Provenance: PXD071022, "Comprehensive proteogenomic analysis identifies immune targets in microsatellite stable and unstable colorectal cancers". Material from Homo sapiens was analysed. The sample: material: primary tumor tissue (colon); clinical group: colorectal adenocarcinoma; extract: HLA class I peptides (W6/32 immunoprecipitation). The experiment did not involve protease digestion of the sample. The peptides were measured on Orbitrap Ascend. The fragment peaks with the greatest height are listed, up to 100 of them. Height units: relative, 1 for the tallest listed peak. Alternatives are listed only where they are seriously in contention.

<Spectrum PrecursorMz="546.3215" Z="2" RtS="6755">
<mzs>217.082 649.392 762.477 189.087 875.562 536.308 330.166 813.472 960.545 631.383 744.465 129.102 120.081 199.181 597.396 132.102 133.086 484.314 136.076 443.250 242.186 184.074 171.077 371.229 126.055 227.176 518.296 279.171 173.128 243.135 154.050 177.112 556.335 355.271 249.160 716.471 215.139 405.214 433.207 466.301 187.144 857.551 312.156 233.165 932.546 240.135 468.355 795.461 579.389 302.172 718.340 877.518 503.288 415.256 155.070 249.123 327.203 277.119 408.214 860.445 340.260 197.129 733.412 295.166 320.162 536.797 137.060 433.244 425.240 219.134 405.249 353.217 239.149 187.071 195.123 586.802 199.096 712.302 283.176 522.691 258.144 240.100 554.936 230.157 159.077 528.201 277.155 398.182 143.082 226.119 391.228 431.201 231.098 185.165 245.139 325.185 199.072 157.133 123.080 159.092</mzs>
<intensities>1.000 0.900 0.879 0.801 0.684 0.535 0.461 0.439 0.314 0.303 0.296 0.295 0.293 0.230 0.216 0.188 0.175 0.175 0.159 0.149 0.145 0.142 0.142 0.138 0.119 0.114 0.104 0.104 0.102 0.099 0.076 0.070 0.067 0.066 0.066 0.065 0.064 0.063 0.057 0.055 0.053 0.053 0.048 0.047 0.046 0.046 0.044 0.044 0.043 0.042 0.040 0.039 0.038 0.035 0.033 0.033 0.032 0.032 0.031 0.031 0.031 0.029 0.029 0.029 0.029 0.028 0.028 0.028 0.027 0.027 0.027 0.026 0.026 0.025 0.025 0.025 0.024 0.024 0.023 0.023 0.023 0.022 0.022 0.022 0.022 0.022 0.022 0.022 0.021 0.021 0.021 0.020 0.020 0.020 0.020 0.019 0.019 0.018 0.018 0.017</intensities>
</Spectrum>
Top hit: SEILLKEFL, probability 0.99
Mods: none; Chemical formula: C52H86N10O15; Calculated mass: 1090.6274 Da; Cleavages seen: 7 of 8; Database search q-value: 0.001; Neutral mass: 1090.628 Da; Order taken from the database: S1-E2
Peak labels:
y1: 132.102
y2: 279.171
y3: 408.214
y4: 536.308
y5: 649.392
y6: 762.477
y7: 875.562
b2: 217.082
b3: 330.166
b4: 443.250
b5: 556.335
b7: 813.472
b8: 960.545
y4-H2O: 518.296
y5-H2O: 631.383
y6-H2O: 744.465
y7-H2O: 857.551
b2-H2O: 199.072
b3-H2O: 312.156
b4-H2O: 425.240
b7-H2O: 795.461
a2: 189.087
a3: 302.172
a4: 415.256
a8: 932.546
int IL-CO: 199.181
int EI-CO: 215.139
int IL: 227.176
int KE-H2O: 240.135
int LK: 242.186
int EI: 243.135
int EF-CO: 249.123
int KE: 258.144
int EF: 277.119
int ILL: 340.260
int LKE-H2O: 353.217
int LLK: 355.271
int LKE: 371.229
int KEF: 405.214
int ILLK: 468.355
int LLKE: 484.314
imm(F): 120.081